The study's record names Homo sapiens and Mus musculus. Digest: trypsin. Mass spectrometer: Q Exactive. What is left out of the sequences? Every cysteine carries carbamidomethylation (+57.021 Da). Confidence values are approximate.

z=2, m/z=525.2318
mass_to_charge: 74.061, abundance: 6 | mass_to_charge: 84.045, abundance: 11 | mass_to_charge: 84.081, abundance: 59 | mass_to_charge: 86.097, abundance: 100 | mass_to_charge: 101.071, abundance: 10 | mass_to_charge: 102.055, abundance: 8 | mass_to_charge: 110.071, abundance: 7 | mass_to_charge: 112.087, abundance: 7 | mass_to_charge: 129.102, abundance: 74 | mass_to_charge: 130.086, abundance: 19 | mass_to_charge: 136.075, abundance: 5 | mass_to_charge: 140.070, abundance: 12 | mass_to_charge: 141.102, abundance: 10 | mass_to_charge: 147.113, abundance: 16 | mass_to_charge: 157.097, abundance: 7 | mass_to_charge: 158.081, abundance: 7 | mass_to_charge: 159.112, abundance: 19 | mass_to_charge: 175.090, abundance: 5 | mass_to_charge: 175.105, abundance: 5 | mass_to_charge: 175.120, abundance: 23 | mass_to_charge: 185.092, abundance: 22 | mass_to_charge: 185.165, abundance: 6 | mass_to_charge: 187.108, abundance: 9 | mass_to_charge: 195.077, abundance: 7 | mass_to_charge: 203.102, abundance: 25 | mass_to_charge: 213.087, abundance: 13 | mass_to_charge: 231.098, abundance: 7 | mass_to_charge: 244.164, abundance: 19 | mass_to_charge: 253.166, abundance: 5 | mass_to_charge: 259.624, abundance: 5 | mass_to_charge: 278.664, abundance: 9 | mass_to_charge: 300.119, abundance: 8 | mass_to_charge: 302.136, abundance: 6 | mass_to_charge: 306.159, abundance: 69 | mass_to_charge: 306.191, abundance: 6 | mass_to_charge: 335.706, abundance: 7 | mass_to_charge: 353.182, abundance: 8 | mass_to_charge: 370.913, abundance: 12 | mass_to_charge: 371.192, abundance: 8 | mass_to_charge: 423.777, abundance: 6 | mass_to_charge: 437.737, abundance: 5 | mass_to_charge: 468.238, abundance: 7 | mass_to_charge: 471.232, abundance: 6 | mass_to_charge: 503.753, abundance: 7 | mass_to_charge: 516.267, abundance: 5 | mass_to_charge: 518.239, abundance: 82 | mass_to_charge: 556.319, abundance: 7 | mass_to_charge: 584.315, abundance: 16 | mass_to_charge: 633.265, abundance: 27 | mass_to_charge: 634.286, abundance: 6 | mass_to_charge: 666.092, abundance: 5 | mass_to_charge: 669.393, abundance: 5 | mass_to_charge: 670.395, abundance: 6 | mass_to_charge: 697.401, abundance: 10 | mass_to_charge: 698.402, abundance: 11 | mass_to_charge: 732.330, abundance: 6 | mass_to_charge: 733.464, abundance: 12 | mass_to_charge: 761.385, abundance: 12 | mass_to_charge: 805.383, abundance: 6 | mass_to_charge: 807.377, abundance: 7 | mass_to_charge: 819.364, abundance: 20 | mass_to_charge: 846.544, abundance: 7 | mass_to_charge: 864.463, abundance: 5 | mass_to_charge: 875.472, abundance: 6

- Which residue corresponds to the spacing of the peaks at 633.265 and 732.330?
  A residue mass of 99.068, that of valine (V), matches the observed gap of 99.065.

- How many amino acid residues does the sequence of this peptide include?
  Length: 9 residues.

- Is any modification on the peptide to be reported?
  No reportable modification.

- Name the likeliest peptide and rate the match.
  ETSVDPDMR
Match confidence: 99%

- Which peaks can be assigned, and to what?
  y4 = 518.239 | y2 = 306.159 | y5 = 633.265 | a2 = 203.102 | y1 = 175.120 | y7 = 819.364 | b2-H2O = 213.087 | imm. E-H2O = 84.045 | b3-H2O = 300.119 | a1 = 102.055 | imm. R-NH3 = 112.087 | b2 = 231.098 | internal SVD = 302.136 | y6 = 732.330 | imm. T = 74.061 | y4++ = 259.624
Looks chimeric with: GQRELIIGDRQTGK (3+), giving y1 = 147.113 | b4 = 471.232 | b5 = 584.315 | b6 = 697.401 | y7 = 761.385